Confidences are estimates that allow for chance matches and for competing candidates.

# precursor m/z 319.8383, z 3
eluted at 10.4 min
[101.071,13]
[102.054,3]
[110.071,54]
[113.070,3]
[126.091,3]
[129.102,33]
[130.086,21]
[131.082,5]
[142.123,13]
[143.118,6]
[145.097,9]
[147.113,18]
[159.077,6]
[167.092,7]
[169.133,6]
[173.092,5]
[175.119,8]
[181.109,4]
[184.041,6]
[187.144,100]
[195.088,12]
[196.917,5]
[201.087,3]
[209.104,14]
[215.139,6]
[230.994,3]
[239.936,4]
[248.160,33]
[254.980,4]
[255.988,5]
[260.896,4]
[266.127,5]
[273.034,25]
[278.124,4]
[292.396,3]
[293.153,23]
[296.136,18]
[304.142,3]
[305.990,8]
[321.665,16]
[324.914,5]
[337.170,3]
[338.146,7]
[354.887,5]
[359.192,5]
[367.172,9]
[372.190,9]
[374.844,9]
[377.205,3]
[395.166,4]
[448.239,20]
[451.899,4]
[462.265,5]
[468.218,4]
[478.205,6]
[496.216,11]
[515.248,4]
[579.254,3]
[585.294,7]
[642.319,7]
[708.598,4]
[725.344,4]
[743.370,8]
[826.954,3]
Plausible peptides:
#1 TITGHAETK (very strong, 99%)
PTMs: none; Molecular formula: C40H68N12O15; Monoisotopic mass: 956.4927 Da; Precursor error: +0.4 ppm; Share of listed intensity explained: 70%; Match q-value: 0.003; Taxon: Homo sapiens; Termini: one end was not made by the enzyme
Assigned peaks: 187.144 a2; 110.071 immonium H; 129.102 y1-H2O; 248.160 y2; 293.153 y5 2+; 130.086 y1-NH3; 448.239 y4; 147.113 y1; 296.136 internal TGH; 321.665 y6 2+; 209.104 internal HA; 195.088 internal GH; 367.172 internal TGHA; 372.190 y7 2+; 743.370 y7; 338.146 internal HAE; 642.319 y6; 167.092 internal GH-CO; 585.294 y5; 159.077 internal TG; 215.139 b2; 131.082 internal TG-CO; 266.127 internal GHA; 359.192 y3-H2O; 173.092 internal AE-CO; 395.166 internal GHAE; 181.109 internal HA-CO; 278.124 internal TGH-H2O; 201.087 internal AE; 377.205 y3; 102.054 immonium E

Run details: The sample under study is from Homo sapiens. Enzymatic digestion was performed using trypsin. Tandem mass spectra were obtained on LTQ Orbitrap Velos by means of HCD fragmentation.